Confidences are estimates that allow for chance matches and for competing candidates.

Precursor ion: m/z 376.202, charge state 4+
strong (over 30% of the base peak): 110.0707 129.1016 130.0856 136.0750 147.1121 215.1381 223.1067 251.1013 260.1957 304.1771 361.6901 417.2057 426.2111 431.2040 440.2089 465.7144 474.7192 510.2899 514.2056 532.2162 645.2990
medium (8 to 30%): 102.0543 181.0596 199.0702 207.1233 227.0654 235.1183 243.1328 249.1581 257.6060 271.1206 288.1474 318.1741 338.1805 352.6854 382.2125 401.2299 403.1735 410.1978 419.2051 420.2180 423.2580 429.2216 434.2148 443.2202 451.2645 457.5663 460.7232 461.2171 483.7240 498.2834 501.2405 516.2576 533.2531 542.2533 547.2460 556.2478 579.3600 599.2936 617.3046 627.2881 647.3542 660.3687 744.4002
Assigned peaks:
- imm. E, 102.0543
- imm. H, 110.0707
- y1-H2O, 129.1016
- y1-NH3, 130.0856
- imm. Y, 136.0750
- y1, 147.1121
- a2, 215.1381
- b2, 243.1328
- y2, 260.1957
- y9³⁺, 382.2125
- MRI internal, 401.2299
- DMR internal, 403.1735
- y3, 423.2580
- MRIP internal, 498.2834
- HSYL internal, 501.2405
- y4, 510.2899
- DMRI internal, 516.2576
- EDMR internal, 532.2162
- a5, 617.3046
- b5-H2O, 627.2881
- b5, 645.2990
- y5, 647.3542
- y6, 744.4002
Top candidate: LEDMRIPHSYLK
Estimated confidence: 99%
Mods: none
Molecular formula: C67H108N18O19S
Theoretical neutral mass: 1500.7759 Da
Bonds covered: 9 of 11
Species: Phaeodactylum tricornutum
Neutral mass: 1500.779 Da

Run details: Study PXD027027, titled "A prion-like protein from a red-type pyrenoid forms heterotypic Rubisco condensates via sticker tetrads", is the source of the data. The sample material stems from Phaeodactylum tricornutum CCAP 1055/1. Mid-log cultures (optionally DSP-crosslinked) lysed with glass beads; soluble fraction immunoprecipitated with anti-Rubisco on Protein A resin; SDS elution, concentrated in blocking SDS gel, in-gel digestion; LC-MS/MS on Q Exactive. Sample conditions: strain: CCAP 1055/1; material: cells, soluble lysate fraction; extract: anti-Rubisco co-immunoprecipitation; treatment: DSP crosslinking. The protease here was trypsin. Run on Q Exactive, fragmented with HCD.